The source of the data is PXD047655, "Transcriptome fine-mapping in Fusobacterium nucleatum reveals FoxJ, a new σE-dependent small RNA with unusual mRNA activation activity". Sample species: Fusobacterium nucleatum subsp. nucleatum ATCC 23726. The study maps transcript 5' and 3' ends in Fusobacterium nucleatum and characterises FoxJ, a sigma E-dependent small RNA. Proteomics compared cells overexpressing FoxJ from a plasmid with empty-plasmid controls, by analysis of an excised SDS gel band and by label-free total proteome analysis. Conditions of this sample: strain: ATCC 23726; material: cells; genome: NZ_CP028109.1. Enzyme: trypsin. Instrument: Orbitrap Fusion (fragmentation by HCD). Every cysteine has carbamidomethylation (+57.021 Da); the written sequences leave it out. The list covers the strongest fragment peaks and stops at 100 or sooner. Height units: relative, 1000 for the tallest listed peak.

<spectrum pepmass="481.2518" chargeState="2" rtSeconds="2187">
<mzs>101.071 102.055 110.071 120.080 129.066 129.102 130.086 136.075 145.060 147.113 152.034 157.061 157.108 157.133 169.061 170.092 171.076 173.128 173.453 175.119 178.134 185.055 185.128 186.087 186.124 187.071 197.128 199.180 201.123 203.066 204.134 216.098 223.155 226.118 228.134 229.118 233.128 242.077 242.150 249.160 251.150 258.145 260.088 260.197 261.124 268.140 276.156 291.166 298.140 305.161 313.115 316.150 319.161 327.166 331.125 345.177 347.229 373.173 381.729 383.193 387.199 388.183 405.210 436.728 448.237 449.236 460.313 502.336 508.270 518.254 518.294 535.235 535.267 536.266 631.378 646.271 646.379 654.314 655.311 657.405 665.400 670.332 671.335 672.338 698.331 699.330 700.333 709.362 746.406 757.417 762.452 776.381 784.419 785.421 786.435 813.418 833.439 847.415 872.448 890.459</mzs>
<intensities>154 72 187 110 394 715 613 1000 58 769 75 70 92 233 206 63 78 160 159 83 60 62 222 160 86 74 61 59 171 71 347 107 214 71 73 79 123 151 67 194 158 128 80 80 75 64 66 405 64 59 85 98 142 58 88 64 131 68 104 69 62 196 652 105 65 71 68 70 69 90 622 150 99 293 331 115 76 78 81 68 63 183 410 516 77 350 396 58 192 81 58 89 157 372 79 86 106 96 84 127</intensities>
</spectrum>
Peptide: AGSDLINSGK
Certainty: 0.99
Formula: C39H68N12O16
Cleavages seen: 9 of 9
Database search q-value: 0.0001
From protein: Autotransporter domain-containing protein (HMPREF0397_1624, D5REI9)
Protein's organism: Fusobacterium nucleatum
Observed mass: 960.489 Da
Interpreted peaks:
- 101.071: a2
- 129.066: b2
- 129.102: y1-H2O
- 130.086: y1-NH3
- 147.113: y1
- 186.124: y2-H2O
- 204.134: y2
- 216.098: b3
- 242.077: internal-GSD-H2O
- 260.088: internal-GSD
- 291.166: y3
- 298.140: internal-SDL-H2O
- 313.115: b4-H2O
- 316.150: internal-SDL
- 331.125: b4
- 373.173: internal-GSDL
- 387.199: y4-H2O
- 388.183: y4-NH3
- 405.210: y4
- 436.728: y9-H2O 2+
- 518.294: y5
- 631.378: y6
- 654.314: b7-NH3
- 671.335: b7
- 746.406: y7
- 833.439: y8
- 872.448: y9-H2O
- 890.459: y9